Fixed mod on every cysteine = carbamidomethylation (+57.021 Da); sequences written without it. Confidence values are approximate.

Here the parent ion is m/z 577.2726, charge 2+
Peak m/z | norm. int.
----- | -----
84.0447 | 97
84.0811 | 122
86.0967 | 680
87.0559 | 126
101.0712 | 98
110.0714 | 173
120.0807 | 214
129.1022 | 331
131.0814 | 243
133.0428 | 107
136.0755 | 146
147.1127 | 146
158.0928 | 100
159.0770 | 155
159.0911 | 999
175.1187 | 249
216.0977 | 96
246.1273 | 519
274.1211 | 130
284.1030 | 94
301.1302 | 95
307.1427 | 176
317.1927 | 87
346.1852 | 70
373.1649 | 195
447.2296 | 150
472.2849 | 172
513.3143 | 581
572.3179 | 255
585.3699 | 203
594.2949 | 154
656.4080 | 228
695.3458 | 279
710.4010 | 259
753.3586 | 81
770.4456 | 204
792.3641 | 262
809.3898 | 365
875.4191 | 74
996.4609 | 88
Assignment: SAWNTFTNGR
Estimated probability: 99%
Mods: none | Formula: C50H72N16O16 | Calculated monoisotopic mass: 1152.5312 Da | Protein's organism: Sordaria macrospora | Precursor neutral mass: 1152.531 Da | Order not shown by the fragments: S1-A2, N8-G9
Fragment assignments:
175.1187: y1
346.1852: y3
447.2296: y4
594.2949: y5
695.3458: y6
809.3898: y7
159.0770: b2
158.0928: y1-NH3
792.3641: y7-NH3
131.0814: a2
87.0559: immonium N
120.0807: immonium F
159.0911: immonium W
Looks chimeric with: RTTLIANTSNM(ox)PVAAR (3+), giving y3 317.1927, b4 472.2849, y5 513.3143, b5 585.3699, b6 656.4080, b7 770.4456

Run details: Taxonomy: Sordaria macrospora. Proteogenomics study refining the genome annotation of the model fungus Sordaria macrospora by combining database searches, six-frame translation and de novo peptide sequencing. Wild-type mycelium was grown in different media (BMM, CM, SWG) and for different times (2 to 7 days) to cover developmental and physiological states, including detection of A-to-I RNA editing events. Recorded for this sample: strain: R19027 (wild type); genotype: wild type; genome: PRJNA391581; material: mycelium; time: 7 days; medium: BMM liquid medium; method: trypsin digestion, pH 8. Cleavage enzyme: trypsin.